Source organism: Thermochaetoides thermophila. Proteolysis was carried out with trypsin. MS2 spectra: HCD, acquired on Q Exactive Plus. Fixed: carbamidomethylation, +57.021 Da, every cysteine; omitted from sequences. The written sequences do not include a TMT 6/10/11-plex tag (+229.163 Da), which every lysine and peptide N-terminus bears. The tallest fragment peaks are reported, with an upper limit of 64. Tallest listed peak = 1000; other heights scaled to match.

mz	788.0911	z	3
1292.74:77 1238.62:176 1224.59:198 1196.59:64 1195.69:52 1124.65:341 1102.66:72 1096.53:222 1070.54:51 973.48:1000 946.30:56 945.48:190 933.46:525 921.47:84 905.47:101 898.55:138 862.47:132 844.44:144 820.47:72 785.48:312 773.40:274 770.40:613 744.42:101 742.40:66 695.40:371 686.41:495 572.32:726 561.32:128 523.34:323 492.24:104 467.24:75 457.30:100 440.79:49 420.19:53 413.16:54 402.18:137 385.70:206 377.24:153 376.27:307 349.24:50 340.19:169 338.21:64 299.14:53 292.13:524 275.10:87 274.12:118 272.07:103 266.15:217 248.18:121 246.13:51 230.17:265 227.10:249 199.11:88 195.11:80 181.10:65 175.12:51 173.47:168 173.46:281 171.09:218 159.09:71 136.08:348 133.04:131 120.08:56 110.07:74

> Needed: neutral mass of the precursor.
Take the m/z, subtract 1.00728, multiply what remains by 3, and you get 2361.251 Da.

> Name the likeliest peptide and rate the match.
FPSPDAEPPAPEIVYFK, probability 0.99

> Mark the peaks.
376.27 -> y1+, 523.34 -> y2+, 686.41 -> y3+, 785.48 -> y4+, 898.55 -> y5+, 1124.65 -> y7+, 1195.69 -> y8+, 1292.74 -> y9+, 695.40 -> y10++, 377.24 -> b1+, 561.32 -> b3+, 773.40 -> b5+, 844.44 -> b6+, 973.48 -> b7+, 1070.54 -> b8+, 1238.62 -> b10+, 349.24 -> a1+, 945.48 -> a7+, 266.15 -> int PPA, 340.19 -> int PEI, 413.16 -> int PDAE, 492.24 -> int PPAPE, 120.08 -> immonium F, 136.08 -> immonium Y, 230.17 -> whole tag

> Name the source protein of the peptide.
Peptidase A1 domain-containing protein (CTHT_0050260, G0SBH2, Chaetomium thermophilum), residues 426 to 442.

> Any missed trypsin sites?
None.

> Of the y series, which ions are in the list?
y1, y2, y3, y4, y5, y7, y8, y9 and y10.